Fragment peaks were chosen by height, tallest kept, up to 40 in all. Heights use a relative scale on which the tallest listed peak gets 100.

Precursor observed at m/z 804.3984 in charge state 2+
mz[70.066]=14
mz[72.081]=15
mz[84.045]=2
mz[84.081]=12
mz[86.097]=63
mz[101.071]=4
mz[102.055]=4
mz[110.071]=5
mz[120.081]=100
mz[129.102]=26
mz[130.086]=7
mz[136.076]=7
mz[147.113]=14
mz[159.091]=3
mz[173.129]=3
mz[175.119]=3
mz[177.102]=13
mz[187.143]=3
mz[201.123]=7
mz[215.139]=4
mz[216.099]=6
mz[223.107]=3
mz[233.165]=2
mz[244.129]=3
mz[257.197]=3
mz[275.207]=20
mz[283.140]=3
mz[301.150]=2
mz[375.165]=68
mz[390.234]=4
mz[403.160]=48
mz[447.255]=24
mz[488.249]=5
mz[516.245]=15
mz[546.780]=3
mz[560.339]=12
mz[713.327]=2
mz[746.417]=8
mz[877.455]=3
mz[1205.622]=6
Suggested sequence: [Gln->pyro-Glu]-QSGFLSQMWIGDKK
Est. probability: 0.99
Modifications: cyclisation to pyroglutamate on the N-terminus
Elemental formula: C73H110N18O21S
Calculated monoisotopic mass: 1606.7814 Da
Share of listed intensity explained: 86%
Backbone bonds with an ion: 9 of 13
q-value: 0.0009
From protein: Beta-galactosidase (lacZ, P00722)
Residues: 762-775
Species: Escherichia coli
Precursor neutral mass: 1606.782 Da
Order not shown by the fragments: Q1-F4, S6-Q7
Marked peaks: 120.081: imm(F); 375.165: a4; 86.097: imm(L/I); 403.160: b4; 129.102: y1-H2O; 447.255: y4; 275.207: y2; 516.245: b5; 147.113: y1; 84.081: imm(K-NH3); 560.339: y5; 746.417: y6; 201.123: internal LS; 130.086: y1-NH3; 1205.622: y10; 216.099: internal SQ; 488.249: a5; 101.071: imm(Q); 390.234: y3; 159.091: imm(W); 173.129: internal LS-CO; 877.455: y7; 244.129: internal DK; 546.780: y9(2+); 257.197: y2-H2O; 84.045: a1; 713.327: b7-H2O; 301.150: internal GDK

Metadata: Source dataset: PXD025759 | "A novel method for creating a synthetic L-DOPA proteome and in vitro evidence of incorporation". The sample analysed here came from Homo sapiens. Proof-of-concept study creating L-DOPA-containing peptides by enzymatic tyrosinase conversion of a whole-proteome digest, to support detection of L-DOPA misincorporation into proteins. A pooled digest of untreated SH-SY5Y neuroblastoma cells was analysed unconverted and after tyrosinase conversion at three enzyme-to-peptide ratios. Experimental condition: strain: SH-SY5Y; material: cell lysate tryptic digest (pooled, untreated cells); treatment: tyrosinase conversion; dose: tyrosinase:peptide 1:1. The sample was digested using trypsin. Instrument for these spectra: Q Exactive.